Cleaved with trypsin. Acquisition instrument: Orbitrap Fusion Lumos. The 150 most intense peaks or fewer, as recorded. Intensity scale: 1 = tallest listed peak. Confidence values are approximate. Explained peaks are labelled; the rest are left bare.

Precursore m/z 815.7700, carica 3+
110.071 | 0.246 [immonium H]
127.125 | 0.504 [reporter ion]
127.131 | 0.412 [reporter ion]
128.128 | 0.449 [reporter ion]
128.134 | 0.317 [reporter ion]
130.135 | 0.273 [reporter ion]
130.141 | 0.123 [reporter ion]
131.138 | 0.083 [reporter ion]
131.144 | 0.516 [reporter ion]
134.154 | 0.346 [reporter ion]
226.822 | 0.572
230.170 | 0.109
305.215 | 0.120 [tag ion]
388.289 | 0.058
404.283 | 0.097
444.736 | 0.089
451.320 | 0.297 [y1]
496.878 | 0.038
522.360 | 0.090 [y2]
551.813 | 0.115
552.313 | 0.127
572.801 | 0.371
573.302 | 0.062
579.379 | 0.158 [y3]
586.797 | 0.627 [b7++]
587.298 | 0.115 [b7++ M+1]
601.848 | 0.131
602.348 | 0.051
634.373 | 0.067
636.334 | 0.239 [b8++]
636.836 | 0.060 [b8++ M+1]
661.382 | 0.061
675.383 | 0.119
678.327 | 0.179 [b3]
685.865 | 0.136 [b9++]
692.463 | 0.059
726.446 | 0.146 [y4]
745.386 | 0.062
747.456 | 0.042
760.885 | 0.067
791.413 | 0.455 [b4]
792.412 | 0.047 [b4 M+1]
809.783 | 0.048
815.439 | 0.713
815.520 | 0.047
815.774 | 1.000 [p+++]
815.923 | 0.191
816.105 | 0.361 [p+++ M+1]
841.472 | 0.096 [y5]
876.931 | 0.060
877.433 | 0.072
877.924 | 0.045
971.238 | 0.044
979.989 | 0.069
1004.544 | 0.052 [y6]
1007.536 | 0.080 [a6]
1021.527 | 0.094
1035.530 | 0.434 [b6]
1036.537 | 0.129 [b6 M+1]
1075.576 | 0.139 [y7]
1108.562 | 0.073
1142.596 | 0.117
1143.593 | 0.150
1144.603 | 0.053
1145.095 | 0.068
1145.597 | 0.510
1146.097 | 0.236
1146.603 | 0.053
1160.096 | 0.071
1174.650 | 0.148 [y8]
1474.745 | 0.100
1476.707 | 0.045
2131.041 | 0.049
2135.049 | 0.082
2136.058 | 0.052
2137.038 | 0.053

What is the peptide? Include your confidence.
[TMTpro]-EDELPFHVVAYDFGAK[TMTpro]
Confidence: 99%

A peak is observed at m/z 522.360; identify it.
The peak at m/z 522.360 belongs to y2, i.e. the last 2 residues (AK), charge 1+.

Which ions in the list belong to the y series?
y1, y2, y3, y4, y5, y6, y7 and y8.

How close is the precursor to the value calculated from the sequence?
+0.4 ppm, based on a calculated m/z of 815.7697.

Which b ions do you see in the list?
b3, b4, b6, b7, b8 and b9.